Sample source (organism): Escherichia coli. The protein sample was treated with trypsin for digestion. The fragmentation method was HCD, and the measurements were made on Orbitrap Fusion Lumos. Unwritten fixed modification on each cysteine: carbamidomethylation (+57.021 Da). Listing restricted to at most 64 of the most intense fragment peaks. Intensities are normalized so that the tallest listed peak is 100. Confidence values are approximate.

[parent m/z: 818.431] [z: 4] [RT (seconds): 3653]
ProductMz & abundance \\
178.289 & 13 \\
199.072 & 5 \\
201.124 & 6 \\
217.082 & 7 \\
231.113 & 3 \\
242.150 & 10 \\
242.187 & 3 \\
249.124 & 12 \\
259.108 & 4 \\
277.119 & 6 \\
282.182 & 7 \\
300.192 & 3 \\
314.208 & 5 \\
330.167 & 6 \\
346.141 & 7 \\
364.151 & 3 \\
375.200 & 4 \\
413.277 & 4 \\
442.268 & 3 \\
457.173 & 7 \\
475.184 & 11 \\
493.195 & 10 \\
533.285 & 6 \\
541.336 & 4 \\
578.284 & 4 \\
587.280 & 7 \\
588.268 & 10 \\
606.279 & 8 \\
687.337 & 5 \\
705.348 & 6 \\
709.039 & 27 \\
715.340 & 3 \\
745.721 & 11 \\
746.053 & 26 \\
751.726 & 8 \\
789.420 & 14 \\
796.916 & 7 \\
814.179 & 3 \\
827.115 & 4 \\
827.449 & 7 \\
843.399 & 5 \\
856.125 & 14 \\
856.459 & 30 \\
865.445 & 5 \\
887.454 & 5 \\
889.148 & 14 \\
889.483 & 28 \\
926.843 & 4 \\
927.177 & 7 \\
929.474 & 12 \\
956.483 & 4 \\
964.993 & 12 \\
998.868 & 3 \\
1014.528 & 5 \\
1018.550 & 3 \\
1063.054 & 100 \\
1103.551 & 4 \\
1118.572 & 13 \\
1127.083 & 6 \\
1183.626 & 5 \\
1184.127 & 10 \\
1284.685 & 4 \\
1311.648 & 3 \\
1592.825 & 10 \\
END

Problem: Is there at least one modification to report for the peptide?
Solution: No.

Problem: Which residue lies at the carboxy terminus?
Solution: Arginine, symbol R.

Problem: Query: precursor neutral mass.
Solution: Using (m/z − 1.00728) × 4, the mass is 3269.695 Da.

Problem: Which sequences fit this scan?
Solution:
1. EFSEIVSLLQPVAGAHPAIAHFLQQPDAER, 0.99

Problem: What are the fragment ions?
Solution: y3 at 375.200; y5 at 587.280; y6 at 715.340; y7 at 843.399; y8 at 956.483; y9 at 1103.551; y11 at 1311.648; y14 at 1592.825; y14 2+ at 796.916; y15 2+ at 865.445; y17 2+ at 929.474; y18 2+ at 964.993; y19 2+ at 1014.528; y20 2+ at 1063.054; y20 3+ at 709.039; y21 2+ at 1127.083; y21 3+ at 751.726; y22 2+ at 1183.626; y22 3+ at 789.420; y23 3+ at 827.115; y24 3+ at 856.125; y25 3+ at 889.148; y26 3+ at 926.843; y28 3+ at 998.868; b2 at 277.119; b3 at 364.151; b4 at 493.195; b5 at 606.279; b6 at 705.348; b9 at 1018.550; y21-NH3 2+ at 1118.572; b2-H2O at 259.108; b3-H2O at 346.141; b4-H2O at 475.184; b5-H2O at 588.268; b6-H2O at 687.337; b8-H2O at 887.454; a2 at 249.124; a5 at 578.284; parent-NH3 4+ at 814.179; int SE-H2O at 199.072; int SL at 201.124; int SE at 217.082; int LQ at 242.150; int PAI at 282.182; int IVS at 300.192; int SLL at 314.208; int SEI at 330.167; int IVSL at 413.277; int SLLQ at 442.268; int PVAGAH at 533.285; y23 3+ iso1 at 827.449; y24 3+ iso1 at 856.459; y25 3+ iso1 at 889.483; y26 3+ iso1 at 927.177; y22 2+ iso1 at 1184.127

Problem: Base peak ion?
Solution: The signal at m/z 1063.054 is annotated y20 2+: the last 20 residues (PVAGAHPAIAHFLQQPDAER), charge 2+.